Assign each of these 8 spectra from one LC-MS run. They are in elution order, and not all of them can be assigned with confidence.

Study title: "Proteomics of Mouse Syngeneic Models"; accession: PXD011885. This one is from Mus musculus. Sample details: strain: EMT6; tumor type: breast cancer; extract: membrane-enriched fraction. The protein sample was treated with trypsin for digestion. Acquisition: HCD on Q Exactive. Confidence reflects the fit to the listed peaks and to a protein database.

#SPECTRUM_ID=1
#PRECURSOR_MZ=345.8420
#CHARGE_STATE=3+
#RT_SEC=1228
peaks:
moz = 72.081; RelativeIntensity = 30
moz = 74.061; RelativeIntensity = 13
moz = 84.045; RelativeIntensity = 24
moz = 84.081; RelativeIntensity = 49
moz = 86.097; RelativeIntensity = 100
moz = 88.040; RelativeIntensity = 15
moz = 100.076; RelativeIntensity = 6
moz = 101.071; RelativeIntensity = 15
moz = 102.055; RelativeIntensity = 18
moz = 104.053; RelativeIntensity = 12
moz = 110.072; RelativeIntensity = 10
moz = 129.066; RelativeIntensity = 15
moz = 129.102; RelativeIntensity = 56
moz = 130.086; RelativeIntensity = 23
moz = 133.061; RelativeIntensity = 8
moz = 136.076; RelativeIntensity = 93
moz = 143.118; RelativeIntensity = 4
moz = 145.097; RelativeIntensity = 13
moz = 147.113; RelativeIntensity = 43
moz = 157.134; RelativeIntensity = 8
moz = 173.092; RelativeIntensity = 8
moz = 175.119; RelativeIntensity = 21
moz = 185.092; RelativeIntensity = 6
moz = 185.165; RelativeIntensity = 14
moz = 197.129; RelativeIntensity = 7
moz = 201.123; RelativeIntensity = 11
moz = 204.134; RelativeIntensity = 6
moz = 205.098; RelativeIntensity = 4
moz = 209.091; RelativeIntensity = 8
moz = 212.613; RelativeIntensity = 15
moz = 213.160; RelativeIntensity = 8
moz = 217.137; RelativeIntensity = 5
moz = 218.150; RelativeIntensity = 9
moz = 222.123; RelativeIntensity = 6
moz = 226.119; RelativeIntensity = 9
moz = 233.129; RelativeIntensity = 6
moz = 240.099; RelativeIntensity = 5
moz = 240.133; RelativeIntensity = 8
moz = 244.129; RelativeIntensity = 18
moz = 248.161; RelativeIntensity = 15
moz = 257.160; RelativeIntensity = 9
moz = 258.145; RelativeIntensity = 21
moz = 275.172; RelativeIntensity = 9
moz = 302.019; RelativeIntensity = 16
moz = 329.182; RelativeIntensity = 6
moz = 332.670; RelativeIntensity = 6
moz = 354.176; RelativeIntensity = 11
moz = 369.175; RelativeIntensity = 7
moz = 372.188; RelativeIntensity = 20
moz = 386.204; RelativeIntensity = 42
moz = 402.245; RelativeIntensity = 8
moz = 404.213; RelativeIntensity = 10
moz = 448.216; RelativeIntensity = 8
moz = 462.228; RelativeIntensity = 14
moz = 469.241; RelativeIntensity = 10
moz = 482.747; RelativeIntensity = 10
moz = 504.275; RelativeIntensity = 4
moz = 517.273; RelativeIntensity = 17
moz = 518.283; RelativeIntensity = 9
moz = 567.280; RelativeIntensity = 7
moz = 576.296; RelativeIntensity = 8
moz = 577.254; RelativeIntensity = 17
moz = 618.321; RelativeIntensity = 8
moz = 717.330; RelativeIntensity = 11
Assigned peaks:
* 147.113 = y(1) +K
* 74.061 = y(1)²⁺
* 275.172 = y(2) +Q
* 404.213 = y(3) +E
* 567.280 = y(4) +Y
* 332.670 = y(5)²⁺ +P
* 244.129 = b(2) +DK
* 372.188 = b(3) +Q
* 469.241 = b(4) +P
* 129.102 = y(1)-H2O
* 130.086 = y(1)-NH3
* 257.160 = y(2)-H2O
* 258.145 = y(2)-NH3
* 386.204 = y(3)-H2O
* 226.119 = b(2)-H2O
* 354.176 = b(3)-H2O
* 88.040 = a(1)
* 84.045 = imm. E-H2O
* 84.081 = imm. K-NH3
* 101.071 = imm. Q
* 102.055 = imm. E
* 136.076 = imm. Y
Call: DKQPYEQK 99%

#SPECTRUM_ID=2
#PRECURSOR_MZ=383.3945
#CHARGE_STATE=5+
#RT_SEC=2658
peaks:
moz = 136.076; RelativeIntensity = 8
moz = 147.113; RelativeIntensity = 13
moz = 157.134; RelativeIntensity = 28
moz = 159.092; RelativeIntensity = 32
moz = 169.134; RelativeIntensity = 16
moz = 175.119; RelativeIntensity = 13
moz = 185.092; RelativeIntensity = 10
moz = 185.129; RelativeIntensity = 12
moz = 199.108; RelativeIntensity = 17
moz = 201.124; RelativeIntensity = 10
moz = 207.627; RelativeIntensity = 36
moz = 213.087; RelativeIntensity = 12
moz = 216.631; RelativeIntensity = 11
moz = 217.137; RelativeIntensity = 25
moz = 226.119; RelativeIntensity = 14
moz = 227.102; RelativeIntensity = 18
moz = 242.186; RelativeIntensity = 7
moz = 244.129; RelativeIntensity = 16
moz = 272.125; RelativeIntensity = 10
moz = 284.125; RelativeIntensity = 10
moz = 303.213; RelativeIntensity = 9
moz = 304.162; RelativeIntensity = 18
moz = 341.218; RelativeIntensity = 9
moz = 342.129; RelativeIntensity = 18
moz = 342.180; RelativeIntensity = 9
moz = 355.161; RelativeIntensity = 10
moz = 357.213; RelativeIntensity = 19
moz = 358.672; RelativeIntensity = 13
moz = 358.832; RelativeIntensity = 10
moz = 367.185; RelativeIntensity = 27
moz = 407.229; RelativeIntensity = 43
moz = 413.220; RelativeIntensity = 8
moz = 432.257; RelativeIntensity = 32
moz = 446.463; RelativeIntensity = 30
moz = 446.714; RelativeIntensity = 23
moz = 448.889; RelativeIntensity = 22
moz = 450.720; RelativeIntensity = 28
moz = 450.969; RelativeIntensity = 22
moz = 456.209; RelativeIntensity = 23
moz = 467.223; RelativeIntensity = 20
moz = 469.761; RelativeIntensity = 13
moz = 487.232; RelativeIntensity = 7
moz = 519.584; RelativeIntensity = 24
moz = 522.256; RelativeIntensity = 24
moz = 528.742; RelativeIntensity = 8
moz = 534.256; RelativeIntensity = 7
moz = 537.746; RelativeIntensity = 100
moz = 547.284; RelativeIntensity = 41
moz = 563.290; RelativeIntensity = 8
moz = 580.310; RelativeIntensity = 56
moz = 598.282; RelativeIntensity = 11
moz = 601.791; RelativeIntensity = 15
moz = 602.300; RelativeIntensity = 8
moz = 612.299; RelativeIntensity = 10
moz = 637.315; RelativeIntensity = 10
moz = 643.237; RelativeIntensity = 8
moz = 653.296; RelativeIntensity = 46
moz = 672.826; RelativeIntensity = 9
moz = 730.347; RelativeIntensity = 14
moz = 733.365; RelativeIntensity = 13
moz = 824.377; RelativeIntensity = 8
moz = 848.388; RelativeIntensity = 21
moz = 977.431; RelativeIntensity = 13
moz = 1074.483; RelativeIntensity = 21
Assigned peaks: none
Call: unknown

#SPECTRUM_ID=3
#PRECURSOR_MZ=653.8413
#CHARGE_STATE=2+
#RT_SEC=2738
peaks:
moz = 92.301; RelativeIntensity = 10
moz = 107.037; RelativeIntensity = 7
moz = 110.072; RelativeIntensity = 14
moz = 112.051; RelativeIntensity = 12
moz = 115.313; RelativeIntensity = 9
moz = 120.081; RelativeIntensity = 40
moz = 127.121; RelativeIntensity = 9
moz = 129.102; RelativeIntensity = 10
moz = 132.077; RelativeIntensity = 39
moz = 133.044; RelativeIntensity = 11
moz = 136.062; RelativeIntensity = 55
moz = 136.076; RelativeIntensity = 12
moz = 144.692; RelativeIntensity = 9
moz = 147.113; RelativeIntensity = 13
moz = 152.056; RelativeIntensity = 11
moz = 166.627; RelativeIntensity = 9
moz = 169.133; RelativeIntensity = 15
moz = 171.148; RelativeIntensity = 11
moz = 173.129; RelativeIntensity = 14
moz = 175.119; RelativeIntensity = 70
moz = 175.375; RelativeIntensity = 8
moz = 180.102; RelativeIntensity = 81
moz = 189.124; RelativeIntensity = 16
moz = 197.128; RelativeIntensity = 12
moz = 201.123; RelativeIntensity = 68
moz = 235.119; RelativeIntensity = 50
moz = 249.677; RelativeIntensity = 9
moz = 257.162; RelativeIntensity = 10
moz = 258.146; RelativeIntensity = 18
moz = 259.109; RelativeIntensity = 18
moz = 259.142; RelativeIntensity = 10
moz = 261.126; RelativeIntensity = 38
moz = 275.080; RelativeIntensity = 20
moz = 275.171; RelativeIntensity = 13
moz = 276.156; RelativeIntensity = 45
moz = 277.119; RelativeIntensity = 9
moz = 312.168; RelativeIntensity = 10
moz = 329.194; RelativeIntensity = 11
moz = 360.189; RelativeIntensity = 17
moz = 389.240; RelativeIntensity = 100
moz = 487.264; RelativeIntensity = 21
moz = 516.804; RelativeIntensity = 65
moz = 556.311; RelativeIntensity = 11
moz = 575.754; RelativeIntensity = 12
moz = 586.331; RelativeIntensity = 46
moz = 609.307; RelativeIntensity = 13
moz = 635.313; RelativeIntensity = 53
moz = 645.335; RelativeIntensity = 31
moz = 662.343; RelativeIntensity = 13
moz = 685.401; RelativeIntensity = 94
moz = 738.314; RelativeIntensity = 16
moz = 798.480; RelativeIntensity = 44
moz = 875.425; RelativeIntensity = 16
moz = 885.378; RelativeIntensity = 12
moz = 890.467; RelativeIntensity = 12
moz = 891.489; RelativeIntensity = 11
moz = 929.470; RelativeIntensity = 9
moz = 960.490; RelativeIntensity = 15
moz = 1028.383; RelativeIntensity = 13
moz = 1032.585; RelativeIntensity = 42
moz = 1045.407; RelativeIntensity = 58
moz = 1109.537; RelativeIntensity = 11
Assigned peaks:
* 175.119 = y(1) +R
* 329.194 = y(3) +PG
* 487.264 = y(5) +GT
* 586.331 = y(6) +V
* 685.401 = y(7) +V
* 798.480 = y(8) +I
* 1032.585 = y(10) +PH
* 516.804 = y(10)²⁺
* 275.080 = b(2) +NC(+57.02)
* 312.168 = y(3)-NH3
* 960.490 = b(9)-H2O
* 645.335 = parent-NH3²⁺
* 258.146 = int(VGT)
* 110.072 = imm. H
* 133.044 = imm. C(cam)
Call: NC(+57.02)PHIVVGTPGR 99%

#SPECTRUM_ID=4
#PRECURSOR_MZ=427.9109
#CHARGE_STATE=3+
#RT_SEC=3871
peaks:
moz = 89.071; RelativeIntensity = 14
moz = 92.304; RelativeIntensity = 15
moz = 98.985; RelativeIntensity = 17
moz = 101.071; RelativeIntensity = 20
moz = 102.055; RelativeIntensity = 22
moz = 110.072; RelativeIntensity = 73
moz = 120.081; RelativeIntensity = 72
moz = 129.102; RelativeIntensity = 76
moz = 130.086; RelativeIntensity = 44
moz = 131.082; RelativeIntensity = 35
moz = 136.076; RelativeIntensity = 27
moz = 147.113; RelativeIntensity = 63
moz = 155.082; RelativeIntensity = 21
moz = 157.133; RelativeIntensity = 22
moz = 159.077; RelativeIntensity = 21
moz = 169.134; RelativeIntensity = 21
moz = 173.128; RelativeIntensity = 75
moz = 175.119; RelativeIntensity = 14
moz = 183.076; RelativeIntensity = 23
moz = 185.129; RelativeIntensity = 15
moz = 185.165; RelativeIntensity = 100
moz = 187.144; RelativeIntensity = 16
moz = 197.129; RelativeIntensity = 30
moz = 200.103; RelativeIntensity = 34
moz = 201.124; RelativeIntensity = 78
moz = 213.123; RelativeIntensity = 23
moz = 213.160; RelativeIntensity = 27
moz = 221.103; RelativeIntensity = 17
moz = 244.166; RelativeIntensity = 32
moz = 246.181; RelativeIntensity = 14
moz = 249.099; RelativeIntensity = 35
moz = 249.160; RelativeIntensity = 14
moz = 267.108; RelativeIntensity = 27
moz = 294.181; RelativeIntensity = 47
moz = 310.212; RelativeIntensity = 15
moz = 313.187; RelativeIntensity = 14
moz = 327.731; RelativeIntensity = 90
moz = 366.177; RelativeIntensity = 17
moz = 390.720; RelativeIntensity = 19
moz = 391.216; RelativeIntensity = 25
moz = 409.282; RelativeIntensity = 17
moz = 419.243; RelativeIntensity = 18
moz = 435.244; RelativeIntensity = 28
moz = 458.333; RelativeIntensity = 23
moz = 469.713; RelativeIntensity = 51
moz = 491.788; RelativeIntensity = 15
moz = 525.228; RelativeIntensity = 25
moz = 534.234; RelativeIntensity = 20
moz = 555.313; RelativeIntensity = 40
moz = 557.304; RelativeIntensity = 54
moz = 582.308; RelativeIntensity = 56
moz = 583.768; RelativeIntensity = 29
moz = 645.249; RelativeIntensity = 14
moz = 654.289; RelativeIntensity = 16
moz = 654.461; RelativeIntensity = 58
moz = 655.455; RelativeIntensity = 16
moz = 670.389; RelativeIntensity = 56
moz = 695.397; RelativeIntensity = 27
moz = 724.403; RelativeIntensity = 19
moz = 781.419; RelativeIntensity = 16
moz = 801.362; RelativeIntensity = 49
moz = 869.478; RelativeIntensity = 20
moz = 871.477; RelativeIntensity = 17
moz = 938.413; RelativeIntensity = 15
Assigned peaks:
* 147.113 = y(1) +K
* 246.181 = y(2) +V
* 557.304 = y(5) +SSH
* 670.389 = y(6) +I
* 869.478 = y(8) +AQ
* 435.244 = y(8)²⁺
* 491.788 = y(9)²⁺ +I
* 129.102 = y(1)-H2O
* 130.086 = y(1)-NH3
* 781.419 = y(7)-NH3
* 390.720 = y(7)-H2O²⁺
* 391.216 = y(7)-NH3²⁺
* 183.076 = b(2)-H2O
* 102.055 = a(1)
* 313.187 = int(IAQ)
* 101.071 = imm. Q
* 110.072 = imm. H
Call: EAVIAQISSHVK 99%

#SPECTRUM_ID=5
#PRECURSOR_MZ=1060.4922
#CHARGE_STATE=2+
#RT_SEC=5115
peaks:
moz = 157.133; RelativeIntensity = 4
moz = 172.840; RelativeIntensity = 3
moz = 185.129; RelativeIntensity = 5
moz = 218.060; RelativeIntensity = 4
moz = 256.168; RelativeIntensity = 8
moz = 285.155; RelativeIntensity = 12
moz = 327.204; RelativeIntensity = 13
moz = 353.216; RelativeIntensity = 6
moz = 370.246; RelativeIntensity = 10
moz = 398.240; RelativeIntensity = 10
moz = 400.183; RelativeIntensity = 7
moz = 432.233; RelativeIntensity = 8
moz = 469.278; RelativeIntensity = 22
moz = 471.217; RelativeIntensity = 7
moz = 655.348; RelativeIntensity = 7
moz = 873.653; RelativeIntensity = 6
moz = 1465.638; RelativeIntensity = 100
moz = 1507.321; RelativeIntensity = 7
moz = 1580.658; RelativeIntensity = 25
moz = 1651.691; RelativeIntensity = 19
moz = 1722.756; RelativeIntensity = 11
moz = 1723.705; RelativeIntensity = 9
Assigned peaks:
* 432.233 = y(3) +AWR
* 1465.638 = y(13)
* 1580.658 = y(14) +D
* 1651.691 = y(15) +A
* 1722.756 = y(16) +A
* 185.129 = b(2) +AL
* 256.168 = b(3) +A
* 327.204 = b(4) +A
* 398.240 = b(5) +A
* 469.278 = b(6) +A
* 655.348 = b(8) +AD
* 157.133 = a(2)
* 370.246 = a(5)
* 218.060 = int(GC(+57.02))
* 285.155 = int(AAAA)
Call: ALAAAAADPESSESGC(+57.02)SLAWR 90%

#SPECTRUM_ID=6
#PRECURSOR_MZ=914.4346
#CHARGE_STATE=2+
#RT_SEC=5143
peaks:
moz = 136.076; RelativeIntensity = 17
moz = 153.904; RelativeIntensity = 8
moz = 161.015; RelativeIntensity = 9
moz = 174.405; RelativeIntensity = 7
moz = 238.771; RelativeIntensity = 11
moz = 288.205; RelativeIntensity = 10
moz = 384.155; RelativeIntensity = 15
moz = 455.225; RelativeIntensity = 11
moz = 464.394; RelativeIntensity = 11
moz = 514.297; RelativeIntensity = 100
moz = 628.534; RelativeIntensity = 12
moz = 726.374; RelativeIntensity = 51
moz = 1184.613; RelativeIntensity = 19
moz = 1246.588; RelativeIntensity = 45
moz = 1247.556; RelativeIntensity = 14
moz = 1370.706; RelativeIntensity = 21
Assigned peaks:
* 288.205 = y(2) +LR
* 514.297 = y(4) +PE
* 726.374 = y(6) +PD
* 1246.588 = y(10)
* 384.155 = int(GYY)
* 136.076 = imm. Y
Call: VGYYVNNEYPDPELR 90%

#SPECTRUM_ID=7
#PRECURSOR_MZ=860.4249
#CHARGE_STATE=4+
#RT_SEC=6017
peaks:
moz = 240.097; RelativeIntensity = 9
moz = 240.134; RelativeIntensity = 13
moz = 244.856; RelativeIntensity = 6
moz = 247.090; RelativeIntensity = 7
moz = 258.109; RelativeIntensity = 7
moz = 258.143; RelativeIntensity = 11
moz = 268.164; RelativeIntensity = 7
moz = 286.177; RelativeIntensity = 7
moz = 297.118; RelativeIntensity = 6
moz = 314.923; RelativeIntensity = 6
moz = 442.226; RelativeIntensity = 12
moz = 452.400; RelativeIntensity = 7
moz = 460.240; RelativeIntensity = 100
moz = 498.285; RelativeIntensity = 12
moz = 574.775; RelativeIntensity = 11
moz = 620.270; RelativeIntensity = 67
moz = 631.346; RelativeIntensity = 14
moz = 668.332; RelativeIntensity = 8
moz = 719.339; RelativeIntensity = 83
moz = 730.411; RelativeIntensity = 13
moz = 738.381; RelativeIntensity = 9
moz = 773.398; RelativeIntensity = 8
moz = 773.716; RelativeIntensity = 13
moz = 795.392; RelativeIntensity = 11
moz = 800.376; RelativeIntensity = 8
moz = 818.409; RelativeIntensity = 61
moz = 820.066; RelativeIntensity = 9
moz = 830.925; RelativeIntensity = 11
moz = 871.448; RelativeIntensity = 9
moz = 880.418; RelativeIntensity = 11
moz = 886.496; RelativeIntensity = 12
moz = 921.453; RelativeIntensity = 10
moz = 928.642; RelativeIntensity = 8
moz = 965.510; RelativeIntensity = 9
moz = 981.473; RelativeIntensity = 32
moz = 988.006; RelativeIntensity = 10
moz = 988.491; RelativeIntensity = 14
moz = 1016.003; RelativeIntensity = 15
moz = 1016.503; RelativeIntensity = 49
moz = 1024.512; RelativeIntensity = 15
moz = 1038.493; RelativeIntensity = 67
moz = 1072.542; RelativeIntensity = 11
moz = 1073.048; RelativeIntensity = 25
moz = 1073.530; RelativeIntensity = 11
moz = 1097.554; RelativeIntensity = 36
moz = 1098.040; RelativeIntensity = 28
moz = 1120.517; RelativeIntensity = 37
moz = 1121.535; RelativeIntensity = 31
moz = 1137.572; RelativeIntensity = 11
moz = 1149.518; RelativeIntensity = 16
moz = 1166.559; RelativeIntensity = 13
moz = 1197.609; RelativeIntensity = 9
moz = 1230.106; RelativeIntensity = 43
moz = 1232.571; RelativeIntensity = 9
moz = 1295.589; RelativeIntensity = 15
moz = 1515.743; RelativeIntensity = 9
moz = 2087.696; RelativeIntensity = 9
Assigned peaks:
* 460.240 = y(4)
* 620.270 = y(5) +C(+57.02)
* 719.339 = y(6) +V
* 818.409 = y(7) +V
* 981.473 = y(8) +Y
* 1038.493 = y(9) +G
* 1166.559 = y(10) +Q
* 1295.589 = y(11) +E
* 258.143 = b(2) +KE
* 631.346 = b(5) +PLY
* 730.411 = b(6) +V
* 886.496 = b(8) +GV
* 1016.003 = b(19)²⁺
* 1072.542 = b(20)²⁺ +L
* 820.066 = b(23)³⁺ +EQG
* 442.226 = y(4)-H2O
* 1149.518 = y(10)-NH3
* 574.775 = y(10)-H2O²⁺
* 240.134 = b(2)-H2O
* 871.448 = b(16)-H2O²⁺
* 921.453 = b(17)-NH3²⁺
* 240.097 = int(EQ-H2O)
* 258.109 = int(EQ)
* 1073.048 = b(20)²⁺ isotope
Call: KEPLYVGVDDDKEVATVDGLEQGYVVC(+57.02)PSEK 90%

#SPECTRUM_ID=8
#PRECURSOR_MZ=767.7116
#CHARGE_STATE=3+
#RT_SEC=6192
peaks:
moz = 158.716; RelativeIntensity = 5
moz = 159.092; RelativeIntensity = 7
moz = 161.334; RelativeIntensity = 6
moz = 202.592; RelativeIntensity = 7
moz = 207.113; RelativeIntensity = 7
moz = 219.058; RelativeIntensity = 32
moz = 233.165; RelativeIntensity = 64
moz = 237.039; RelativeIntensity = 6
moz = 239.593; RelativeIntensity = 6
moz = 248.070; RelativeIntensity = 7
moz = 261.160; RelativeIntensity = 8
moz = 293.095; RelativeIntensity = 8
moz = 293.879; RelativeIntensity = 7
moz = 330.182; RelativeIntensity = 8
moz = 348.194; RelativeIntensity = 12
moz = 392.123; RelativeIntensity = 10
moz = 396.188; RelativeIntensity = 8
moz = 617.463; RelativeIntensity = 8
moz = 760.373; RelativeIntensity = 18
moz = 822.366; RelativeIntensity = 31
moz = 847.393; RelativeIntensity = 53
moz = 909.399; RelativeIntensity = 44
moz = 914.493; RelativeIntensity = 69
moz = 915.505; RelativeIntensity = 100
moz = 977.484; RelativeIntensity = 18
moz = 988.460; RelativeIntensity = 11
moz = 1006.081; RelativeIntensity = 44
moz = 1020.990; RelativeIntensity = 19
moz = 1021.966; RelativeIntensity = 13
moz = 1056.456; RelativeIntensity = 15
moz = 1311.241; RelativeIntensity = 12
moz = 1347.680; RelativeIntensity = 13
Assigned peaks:
* 760.373 = y(6)
* 847.393 = y(15)²⁺
* 977.484 = y(17)²⁺ +FI
* 1020.990 = y(18)²⁺ +S
* 261.160 = b(2) +FL
* 348.194 = b(3) +S
* 330.182 = b(3)-H2O
* 233.165 = a(2)
Call: FLSFIGGTMC(+57.02)EIGKPEMQQK 60%